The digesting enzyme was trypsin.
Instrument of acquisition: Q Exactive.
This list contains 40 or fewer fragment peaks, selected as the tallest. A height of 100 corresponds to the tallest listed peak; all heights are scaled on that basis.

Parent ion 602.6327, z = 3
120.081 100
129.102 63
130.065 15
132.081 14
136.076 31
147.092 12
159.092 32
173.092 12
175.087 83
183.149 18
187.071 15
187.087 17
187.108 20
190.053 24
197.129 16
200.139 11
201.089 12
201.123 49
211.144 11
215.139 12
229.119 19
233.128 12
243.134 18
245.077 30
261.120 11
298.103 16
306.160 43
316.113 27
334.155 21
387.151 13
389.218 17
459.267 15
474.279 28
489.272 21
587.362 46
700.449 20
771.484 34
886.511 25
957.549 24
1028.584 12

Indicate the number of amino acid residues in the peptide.
16 residues long.

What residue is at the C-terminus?
Lysine, written K.

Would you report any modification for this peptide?
No modification to report.

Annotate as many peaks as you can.
120.081 (imm. F), 129.102 (y1-H2O+), 587.362 (y5+), 306.160 (a2+), 771.484 (y7+), 159.092 (imm. W), 474.279 (y4+), 316.113 (int EAD), 886.511 (y8+), 957.549 (y9+), 334.155 (b2+), 700.449 (y6+), 298.103 (int EAD-H2O), 387.151 (int ADEA), 1028.584 (y10+)

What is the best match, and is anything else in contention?
FWEADEAADAIINGRK
Probability: 0.99

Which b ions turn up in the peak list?
b2.

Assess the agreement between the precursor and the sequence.
The computed m/z is 602.6321; the error is therefore +1.0 ppm.